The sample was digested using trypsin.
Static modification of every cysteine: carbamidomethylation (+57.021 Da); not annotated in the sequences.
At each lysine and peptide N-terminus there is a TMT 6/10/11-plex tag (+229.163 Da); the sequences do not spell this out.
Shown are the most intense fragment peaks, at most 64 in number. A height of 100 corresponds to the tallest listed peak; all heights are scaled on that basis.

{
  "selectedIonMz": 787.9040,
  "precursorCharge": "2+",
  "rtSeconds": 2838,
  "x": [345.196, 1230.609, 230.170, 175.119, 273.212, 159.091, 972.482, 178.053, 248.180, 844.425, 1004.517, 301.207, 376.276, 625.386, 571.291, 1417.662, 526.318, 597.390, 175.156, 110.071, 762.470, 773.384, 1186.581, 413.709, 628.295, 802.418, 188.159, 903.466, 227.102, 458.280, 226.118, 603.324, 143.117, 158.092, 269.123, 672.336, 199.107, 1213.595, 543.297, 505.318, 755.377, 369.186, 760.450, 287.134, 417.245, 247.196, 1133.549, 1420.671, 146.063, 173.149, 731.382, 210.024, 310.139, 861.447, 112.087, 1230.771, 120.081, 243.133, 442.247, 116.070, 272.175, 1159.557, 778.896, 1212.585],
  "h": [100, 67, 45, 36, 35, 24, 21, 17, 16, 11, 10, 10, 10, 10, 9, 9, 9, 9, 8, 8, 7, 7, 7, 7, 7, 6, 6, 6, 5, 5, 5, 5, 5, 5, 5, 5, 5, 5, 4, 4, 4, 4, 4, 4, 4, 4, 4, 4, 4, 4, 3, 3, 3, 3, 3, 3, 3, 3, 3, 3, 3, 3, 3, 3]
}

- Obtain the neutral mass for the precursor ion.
  1573.793 Da, which is the difference m/z − 1.00728 multiplied by 2.

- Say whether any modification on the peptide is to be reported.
  Modifications to report: none.

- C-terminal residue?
  It is arginine (R).

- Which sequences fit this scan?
  - DPETTAQWIER: near certain, 99%

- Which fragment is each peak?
  Imm-R-NH3 = 112.09, y1-NH3 = 158.09, Imm-W = 159.09, y1 = 175.12, internal PE-CO = 199.11, internal PE = 227.10, intact tag = 230.17, internal IE = 243.13, y2-NH3 = 287.13, b1 = 345.20, y3 = 417.25, b2 = 442.25, a3 = 543.30, b3 = 571.29, y4 = 603.32, internal PETTAQ = 628.30, b4 = 672.34, y5 = 731.38, b5-H2O = 755.38, b5 = 773.38, p-H2O++ = 778.90, y6 = 802.42, b6 = 844.43, y7 = 903.47, b7 = 972.48, y8 = 1004.52, y9 = 1133.55, y10 = 1230.61